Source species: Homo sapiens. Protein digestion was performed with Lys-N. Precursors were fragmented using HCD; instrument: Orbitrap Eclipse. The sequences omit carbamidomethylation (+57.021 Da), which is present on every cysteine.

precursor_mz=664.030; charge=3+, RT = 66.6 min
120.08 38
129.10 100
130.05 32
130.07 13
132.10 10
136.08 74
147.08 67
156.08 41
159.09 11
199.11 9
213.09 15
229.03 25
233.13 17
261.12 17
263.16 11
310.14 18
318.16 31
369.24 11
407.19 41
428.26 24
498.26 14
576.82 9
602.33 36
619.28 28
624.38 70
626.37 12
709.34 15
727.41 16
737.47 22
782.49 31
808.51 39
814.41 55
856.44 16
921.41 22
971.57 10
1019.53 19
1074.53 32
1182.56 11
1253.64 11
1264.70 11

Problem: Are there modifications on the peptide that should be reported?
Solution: None.

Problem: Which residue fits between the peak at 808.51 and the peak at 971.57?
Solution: That is a gap of 163.06, so it matches tyrosine (Y) (residue mass 163.06).

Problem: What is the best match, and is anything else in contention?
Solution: RASIPVIAYYETKTQLH (confidence 0.99)

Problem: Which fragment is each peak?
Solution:
- 136.08: imm. Y
- 624.38: b6
- 156.08: y1
- 808.51: b8
- 428.26: b4
- 737.47: b7
- 1019.53: y8
- 727.41: y6
- 856.44: y7
- 498.26: y4
- 626.37: y5
- 263.16: b5(2+)
- 369.24: b7(2+)
- 971.57: b9

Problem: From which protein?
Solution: Adenylate kinase isoenzyme 5 (AK5, Q9Y6K8), residues 523 to 539.

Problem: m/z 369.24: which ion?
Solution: Peak at m/z 369.24, assigned b7(2+): the first 7 residues (RASIPVI), charge 2+.